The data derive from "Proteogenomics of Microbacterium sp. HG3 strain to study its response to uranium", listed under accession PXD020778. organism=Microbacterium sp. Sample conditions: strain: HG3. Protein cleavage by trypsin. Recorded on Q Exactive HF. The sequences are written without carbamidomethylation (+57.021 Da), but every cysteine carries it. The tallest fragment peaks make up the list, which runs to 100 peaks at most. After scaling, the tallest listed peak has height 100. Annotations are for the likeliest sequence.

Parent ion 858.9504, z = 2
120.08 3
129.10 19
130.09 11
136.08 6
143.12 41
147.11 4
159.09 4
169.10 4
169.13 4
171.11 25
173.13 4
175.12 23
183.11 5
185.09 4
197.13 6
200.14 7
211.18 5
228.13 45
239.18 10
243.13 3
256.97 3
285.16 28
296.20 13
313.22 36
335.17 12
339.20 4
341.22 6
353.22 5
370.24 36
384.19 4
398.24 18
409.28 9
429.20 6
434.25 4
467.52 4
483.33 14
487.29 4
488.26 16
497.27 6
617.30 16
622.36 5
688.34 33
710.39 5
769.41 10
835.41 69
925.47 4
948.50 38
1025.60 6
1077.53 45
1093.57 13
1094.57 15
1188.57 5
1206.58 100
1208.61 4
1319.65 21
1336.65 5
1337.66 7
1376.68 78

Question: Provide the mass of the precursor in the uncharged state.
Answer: 1715.886 Da [(m/z − 1.00728) × 2].

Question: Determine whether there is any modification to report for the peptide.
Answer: No reportable modification.

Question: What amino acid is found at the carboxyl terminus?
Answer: R = arginine.

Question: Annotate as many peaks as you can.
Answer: 1206.58 [y_10]; 1376.68 [y_12]; 835.41 [y_7]; 228.13 [b_3]; 1077.53 [y_9]; 143.12 [a_2]; 948.50 [y_8]; 370.24 [a_5]; 313.22 [a_4]; 688.34 [y_6]; 285.16 [internal GGIG]; 171.11 [b_2]; 175.12 [y_1]; 1319.65 [y_11]; 398.24 [b_5]; 488.26 [y_4]; 617.30 [y_5]; 769.41 [b_8]; 200.14 [a_3]; 341.22 [b_4]; 429.20 [internal GIEE]; 622.36 [b_7-H2O]; 1188.57 [y_10-H2O]; 243.13 [internal IE]; 120.08 [imm F]

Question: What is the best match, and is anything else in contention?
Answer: LGGIGIEEIFAENQAR - 0.99
Probable co-eluting peptide: SKGITPGIATVLVGADPASQLYVGMK (3+), giving 147.11 [y_1]; 335.17 [y_3]; 434.25 [y_4]; 487.29 [b_5]; 710.39 [y_6]; 1025.60 [b_11]; 1093.57 [y_10]